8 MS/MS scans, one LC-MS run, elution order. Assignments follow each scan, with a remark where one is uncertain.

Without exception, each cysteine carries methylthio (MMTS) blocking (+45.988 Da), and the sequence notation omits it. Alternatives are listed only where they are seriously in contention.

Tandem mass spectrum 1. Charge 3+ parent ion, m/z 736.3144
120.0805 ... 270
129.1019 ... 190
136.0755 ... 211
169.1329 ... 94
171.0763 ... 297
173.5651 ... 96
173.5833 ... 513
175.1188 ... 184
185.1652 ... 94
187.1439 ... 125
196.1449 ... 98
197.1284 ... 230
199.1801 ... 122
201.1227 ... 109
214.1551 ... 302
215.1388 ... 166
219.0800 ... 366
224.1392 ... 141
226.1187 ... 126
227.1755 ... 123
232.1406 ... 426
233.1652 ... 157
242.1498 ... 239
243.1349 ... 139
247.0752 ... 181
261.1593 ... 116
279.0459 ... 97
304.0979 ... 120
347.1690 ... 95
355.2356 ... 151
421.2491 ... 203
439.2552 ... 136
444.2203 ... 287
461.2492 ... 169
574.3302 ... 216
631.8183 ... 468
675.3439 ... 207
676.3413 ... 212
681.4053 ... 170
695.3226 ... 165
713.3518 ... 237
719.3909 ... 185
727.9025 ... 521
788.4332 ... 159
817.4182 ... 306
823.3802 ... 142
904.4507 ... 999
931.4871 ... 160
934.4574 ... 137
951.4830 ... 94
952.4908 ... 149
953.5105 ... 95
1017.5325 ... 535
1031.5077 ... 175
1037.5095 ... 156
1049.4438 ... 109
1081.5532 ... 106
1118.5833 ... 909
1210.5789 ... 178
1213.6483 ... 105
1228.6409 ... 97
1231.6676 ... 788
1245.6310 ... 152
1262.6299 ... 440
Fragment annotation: y1 +R (175.1188) | y2 +G (232.1406) | y3 +N[+0.9840] (347.1690) | y4 +P (444.2203) | y6 +HN (695.3226) | y7 +Q (823.3802) | y9 +TI (1037.5095) | y11 +PQ (1262.6299) | y11^2 (631.8183) | y12^2 +Y (713.3518) | b2 +DM (247.0752) | b3 +G (304.0979) | a2 (219.0800) | immonium Y (136.0755)
Proposed sequence: DMGSCEIYPQTIQHNPN[+0.9840]GR
P(correct): 99%

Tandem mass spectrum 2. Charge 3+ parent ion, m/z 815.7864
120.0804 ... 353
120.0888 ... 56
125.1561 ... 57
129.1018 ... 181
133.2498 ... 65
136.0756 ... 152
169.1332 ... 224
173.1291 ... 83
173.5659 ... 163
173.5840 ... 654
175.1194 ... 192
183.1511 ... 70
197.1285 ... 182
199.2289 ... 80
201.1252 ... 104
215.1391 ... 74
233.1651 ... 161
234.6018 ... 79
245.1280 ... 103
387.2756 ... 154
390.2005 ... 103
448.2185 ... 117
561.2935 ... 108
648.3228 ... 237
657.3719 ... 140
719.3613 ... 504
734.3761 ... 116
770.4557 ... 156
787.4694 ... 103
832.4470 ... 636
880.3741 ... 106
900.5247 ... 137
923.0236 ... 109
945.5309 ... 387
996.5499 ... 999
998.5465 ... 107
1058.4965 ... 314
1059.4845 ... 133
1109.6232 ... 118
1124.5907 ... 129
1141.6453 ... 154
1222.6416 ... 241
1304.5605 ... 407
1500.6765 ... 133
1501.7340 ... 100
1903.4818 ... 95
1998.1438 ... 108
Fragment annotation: y1 +R (175.1194) | y5 (657.3719) | y6 +I (770.4557) | y8 +PE (996.5499) | y9 +L (1109.6232) | b3 +FLE (390.2005) | b10 (1222.6416) | a2 (233.1651) | internal PFCVIL (719.3613) | immonium F (120.0804)
Proposed sequence: FLEVIKPFCVILPEIQKPER isolated at M+1
P(correct): 90%

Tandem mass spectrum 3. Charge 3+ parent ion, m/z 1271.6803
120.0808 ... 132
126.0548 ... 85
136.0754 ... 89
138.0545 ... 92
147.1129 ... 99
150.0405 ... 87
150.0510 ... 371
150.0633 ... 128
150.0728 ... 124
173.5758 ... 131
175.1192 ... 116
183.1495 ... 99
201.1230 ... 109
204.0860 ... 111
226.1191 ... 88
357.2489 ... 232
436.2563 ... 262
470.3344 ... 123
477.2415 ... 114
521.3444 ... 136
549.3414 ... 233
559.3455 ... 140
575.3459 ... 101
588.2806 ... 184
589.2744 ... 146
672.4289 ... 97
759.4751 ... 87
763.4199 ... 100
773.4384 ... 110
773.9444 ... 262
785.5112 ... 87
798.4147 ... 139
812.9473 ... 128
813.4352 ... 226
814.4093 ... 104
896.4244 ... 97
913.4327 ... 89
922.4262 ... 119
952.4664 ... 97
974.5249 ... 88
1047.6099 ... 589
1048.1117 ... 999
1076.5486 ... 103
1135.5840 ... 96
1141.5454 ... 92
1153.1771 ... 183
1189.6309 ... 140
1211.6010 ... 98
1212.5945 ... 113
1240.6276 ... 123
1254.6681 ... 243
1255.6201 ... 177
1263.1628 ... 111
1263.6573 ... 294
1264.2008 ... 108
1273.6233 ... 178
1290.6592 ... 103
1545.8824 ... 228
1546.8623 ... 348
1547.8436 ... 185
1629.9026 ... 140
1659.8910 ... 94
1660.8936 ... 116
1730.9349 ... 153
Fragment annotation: y1 +K (147.1129) | y3 +PL (357.2489) | y4 +L (470.3344) | y14 (1545.8824) | y14^2 (773.4384) | y19^2 (1047.6099) | b2 +LS (201.1230) | immonium F (120.0808) | y14^2 M+1 (773.9444) | y19^2 M+1 (1048.1117)
Proposed sequence: LSSSFGNLDPFGTGQPLPPLQIPQQSAQHSIVLPLK isolated at M+1
P(correct): 30%
Runners-up: LSSSFGN[+0.9840]LDPFGTGQPLPPLQIPQQSAQHSIVLPLK, probability 20%

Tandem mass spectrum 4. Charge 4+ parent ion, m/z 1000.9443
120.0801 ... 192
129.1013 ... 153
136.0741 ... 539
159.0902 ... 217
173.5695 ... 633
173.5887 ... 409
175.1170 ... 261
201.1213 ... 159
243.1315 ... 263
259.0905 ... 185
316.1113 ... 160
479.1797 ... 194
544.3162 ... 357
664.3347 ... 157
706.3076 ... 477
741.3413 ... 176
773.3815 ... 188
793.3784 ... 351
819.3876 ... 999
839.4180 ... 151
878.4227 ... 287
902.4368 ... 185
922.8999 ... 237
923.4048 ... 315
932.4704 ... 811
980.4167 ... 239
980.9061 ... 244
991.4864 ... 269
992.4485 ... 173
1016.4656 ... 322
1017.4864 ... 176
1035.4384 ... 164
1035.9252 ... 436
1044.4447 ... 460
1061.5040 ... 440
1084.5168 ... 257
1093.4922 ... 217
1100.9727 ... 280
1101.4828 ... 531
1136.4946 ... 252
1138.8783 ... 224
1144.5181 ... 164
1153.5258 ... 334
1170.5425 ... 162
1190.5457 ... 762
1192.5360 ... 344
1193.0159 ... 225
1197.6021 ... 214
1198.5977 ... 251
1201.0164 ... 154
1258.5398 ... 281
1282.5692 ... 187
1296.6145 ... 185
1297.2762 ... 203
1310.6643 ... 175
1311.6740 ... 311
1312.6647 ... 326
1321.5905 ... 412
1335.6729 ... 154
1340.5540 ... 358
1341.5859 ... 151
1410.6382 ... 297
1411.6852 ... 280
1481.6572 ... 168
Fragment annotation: y1 +R (175.1170) | y4 +QQI (544.3162) | y6 +ND (773.3815) | y7 +E (902.4368) | y8 +N (1016.4656) | y9 +H (1153.5258) | y10 +E (1282.5692) | y11 +Q (1410.6382) | y12 +A (1481.6572) | y12^2 (741.3413) | y15^2 +YEA (922.8999) | y16^2 +D (980.4167) | y17^2 +Q (1044.4447) | y18^2 +I (1100.9727) | y19^2 +A (1136.4946) | y20^2 +E (1201.0164) | y21^2 +D (1258.5398) | b6 (706.3076) | b7 +L (819.3876) | b8 +I (932.4704) | b9 +E (1061.5040) | b10 +E (1190.5457) | b11 +M (1321.5905) | y17-H2O^2 (1035.4384) | y17-NH3^2 (1035.9252) | internal IE (243.1315) | internal EE (259.0905) | internal DEA (316.1113) | immonium Y (136.0741) | y15^2 M+1 (923.4048) | y18^2 M+1 (1101.4828)
Proposed sequence: DRAEAYLIEEMYDEAIQDYEAAQEHNENDQQIR isolated at M+1
P(correct): 99%

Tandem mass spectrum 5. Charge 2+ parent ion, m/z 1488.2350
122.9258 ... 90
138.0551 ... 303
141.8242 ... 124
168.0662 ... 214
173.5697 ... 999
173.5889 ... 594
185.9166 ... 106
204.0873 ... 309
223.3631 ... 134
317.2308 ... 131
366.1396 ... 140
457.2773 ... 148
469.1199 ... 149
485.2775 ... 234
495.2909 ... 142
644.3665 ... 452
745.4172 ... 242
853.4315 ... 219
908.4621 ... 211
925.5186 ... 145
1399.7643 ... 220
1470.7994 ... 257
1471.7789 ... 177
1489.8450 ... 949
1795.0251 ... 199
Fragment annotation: y6 (644.3665) | y7 +T (745.4172) | y8 +Y (908.4621) | b4 (485.2775) | a4 (457.2773)
Proposed sequence: KENIPLQFSEDCLYLNIYTPADLTK isolated at M+1
P(correct): 60%

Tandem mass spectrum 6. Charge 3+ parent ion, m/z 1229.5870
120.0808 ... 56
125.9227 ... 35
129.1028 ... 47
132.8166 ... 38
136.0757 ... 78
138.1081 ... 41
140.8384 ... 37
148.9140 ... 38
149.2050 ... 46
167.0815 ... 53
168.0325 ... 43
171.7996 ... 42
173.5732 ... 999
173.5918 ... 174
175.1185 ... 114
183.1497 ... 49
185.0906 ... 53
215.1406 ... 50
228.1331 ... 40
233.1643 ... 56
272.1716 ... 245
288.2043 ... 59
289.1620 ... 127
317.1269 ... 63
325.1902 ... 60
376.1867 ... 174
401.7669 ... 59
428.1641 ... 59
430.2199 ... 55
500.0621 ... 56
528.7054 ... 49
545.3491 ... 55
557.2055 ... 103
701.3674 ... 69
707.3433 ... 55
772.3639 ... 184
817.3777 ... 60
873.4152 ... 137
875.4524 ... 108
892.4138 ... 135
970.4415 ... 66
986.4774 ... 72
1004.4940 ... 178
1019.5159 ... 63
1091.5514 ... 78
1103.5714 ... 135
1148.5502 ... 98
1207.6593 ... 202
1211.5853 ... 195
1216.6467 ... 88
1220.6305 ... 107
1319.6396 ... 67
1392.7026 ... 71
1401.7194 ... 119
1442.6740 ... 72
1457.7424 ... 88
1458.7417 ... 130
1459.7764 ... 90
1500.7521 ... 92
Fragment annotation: y1 +R (175.1185) | y2 +L (288.2043) | y4 +EK (545.3491) | y7 +NTD (875.4524) | y8 +E (1004.4940) | y9 +V (1103.5714) | y10 +L (1216.6467) | y12 +AN (1401.7194) | y12^2 (701.3674) | b3 +QMG (317.1269) | y8-H2O (986.4774) | b4-NH3 (428.1641) | b5-NH3 (557.2055)
Proposed sequence: QMGQEIGNELDEQNEIIDDLANLVENTDEKLR isolated at M+1
P(correct): 85%

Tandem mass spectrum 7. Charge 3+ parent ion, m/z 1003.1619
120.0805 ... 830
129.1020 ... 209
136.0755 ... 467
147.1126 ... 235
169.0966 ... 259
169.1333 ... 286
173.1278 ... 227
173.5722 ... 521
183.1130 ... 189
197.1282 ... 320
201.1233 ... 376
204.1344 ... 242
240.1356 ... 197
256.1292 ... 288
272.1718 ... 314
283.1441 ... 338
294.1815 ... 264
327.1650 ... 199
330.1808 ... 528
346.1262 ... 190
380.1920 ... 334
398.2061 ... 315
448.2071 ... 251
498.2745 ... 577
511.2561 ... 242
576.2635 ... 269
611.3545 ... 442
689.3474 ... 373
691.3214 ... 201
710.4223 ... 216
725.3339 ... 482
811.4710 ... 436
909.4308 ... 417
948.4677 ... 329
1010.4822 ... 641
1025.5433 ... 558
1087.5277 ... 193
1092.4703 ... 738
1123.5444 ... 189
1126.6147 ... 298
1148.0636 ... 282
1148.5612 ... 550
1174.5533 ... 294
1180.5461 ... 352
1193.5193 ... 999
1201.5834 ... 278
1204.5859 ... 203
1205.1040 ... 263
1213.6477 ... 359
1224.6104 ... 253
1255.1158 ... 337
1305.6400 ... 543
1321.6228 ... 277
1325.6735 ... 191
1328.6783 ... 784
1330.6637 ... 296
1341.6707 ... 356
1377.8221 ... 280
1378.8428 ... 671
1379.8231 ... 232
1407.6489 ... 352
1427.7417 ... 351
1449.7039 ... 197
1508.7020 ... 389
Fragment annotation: y1 +K (147.1126) | y2 +F (294.1815) | y4 +GF (498.2745) | y5 +I (611.3545) | y6 +V (710.4223) | y7 +T (811.4710) | y10 +SEV (1126.6147) | y11 +S (1213.6477) | y12 +D (1328.6783) | y13 +V (1427.7417) | y22^2 (1148.0636) | y23^2 +L (1204.5859) | y24^2 +T (1255.1158) | y25^2 +T (1305.6400) | b3 +TGP (256.1292) | b4 +A (327.1650) | b5 +A (398.2061) | b13 (1180.5461) | y1-H2O (129.1020) | b5-H2O (380.1920) | internal PAA (240.1356) | immonium F (120.0805) | y22^2 M+1 (1148.5612)
Proposed sequence: TGPAATTLSDTAAAESLVDSSEVTVIGFFK and a sodium ion in place of a proton (+21.982 Da), position not fixed by the fragments
P(correct): 90%

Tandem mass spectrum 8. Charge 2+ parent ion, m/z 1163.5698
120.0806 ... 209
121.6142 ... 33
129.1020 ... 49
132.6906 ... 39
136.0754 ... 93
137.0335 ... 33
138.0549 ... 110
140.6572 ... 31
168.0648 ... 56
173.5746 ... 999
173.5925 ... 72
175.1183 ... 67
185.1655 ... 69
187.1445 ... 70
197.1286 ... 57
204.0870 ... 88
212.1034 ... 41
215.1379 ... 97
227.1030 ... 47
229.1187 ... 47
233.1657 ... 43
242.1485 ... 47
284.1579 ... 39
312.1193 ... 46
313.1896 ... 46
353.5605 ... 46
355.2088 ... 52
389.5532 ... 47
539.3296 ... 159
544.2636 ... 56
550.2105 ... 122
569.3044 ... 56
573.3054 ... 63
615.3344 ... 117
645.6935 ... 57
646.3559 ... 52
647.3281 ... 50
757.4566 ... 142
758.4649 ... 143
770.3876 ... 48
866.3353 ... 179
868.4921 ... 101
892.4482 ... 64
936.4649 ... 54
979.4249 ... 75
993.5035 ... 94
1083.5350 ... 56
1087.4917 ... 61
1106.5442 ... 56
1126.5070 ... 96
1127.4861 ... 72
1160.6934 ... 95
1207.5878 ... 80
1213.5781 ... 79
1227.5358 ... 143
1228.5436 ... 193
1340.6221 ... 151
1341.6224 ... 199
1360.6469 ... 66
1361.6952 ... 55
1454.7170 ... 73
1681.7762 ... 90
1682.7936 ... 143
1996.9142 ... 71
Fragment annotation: y1 +R (175.1183) | y4 +PCE (550.2105) | y7 +GMQ (866.3353) | y8 +L (979.4249) | y10 +TF (1227.5358) | y11 +I (1340.6221) | y14 +NNI (1681.7762) | b2 +TL (215.1379) | b5 +EEA (544.2636) | b2-H2O (197.1286) | a2 (187.1445) | immonium F (120.0806) | y10 M+1 (1228.5436) | y11 M+1 (1341.6224) | y14 M+1 (1682.7936)
Proposed sequence: TLEEAVNNIITFLGMQPCER isolated at M+2
P(correct): 70%
Runners-up: TLEEAVN[+0.9840]NIITFLGMQPCER isolated at M+1, probability 15%; TLEEAVNN[+0.9840]IITFLGMQPCER isolated at M+1, probability 5%

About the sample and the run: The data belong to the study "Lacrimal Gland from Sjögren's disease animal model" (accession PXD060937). Organism(s): Mus musculus. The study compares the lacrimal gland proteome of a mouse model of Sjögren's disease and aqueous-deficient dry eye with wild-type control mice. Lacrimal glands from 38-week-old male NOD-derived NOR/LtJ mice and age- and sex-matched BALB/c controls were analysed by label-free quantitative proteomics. Experimental condition: material: lacrimal gland; strain: BALB/c; health: healthy control; time: 38 weeks of age; extract: urea lysate, S-Trap tryptic digest. Proteolysis was carried out with trypsin. Spectra from Orbitrap Fusion ETD, fragmentation method HCD.